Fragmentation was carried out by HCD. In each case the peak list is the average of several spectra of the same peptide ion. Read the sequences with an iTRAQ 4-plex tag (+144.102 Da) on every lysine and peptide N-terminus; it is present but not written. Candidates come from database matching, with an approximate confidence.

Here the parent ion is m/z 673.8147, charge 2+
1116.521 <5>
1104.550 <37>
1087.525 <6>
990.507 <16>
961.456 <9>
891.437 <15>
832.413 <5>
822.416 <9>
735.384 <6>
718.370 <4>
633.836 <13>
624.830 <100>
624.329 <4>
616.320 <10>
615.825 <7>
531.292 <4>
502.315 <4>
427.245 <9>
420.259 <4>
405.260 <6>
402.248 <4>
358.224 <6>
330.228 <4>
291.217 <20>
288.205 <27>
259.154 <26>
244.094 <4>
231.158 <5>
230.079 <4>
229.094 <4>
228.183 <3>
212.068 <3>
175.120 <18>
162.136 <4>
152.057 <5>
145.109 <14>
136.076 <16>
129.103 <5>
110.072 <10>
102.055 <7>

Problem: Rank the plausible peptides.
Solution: NVS[Phospho]SGFNEIR, probability 0.98

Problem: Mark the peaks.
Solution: {"102.055": "Imm-E", "145.109": "whole tag", "175.120": "y1", "231.158": "a1", "244.094": "internal-NE", "259.154": "b1", "288.205": "y2", "330.228": "a2", "358.224": "b2", "427.245": "b3-H3PO4", "531.292": "y4", "624.830": "prec-H3PO4²⁺", "718.370": "b6-H3PO4", "735.384": "y6", "822.416": "y7", "832.413": "b7-H3PO4", "891.437": "y8-H3PO4", "961.456": "b8-H3PO4", "990.507": "y9-H3PO4"}

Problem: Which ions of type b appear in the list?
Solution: b1 and b2.

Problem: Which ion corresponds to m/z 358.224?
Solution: m/z 358.224 is b2: the first 2 residues (NV), charge 1+.

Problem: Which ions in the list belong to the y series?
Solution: y1, y2, y4, y6 and y7.